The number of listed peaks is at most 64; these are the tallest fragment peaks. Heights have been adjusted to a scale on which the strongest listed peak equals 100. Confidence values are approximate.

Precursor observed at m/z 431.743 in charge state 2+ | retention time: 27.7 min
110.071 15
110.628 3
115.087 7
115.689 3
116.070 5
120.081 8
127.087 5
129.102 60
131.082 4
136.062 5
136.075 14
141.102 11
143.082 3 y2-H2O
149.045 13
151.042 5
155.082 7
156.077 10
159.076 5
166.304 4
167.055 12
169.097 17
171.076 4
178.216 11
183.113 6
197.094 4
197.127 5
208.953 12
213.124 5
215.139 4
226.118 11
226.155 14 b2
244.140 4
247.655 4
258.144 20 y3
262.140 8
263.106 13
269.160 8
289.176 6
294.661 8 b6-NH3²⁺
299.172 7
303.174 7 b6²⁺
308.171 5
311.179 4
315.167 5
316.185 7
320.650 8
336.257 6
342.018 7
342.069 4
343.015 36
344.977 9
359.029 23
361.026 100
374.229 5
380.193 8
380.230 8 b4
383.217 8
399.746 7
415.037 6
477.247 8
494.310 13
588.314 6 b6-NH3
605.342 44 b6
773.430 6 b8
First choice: KPGPPQPAA (very high, 98%)
Chemical formula: C39H63N11O11; From protein: Nuclear envelope pore membrane protein POM 121 (POM121, Q96HA1); Protein positions: 143-151; Species: Homo sapiens; Observed mass: 861.471 Da; Residues whose order the peaks leave open: K1-P2, G3-P4, P5-Q6, P7-A8

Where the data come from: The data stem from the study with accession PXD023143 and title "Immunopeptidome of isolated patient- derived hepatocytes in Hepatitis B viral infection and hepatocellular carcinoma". This sample is of Homo sapiens origin. Sample details: extract: HLA-I bound peptides (immunoprecipitation). No enzymatic digestion preceded the measurement of these peptides. Mass spectrometer: Orbitrap Fusion Lumos. Fragmentation method: HCD.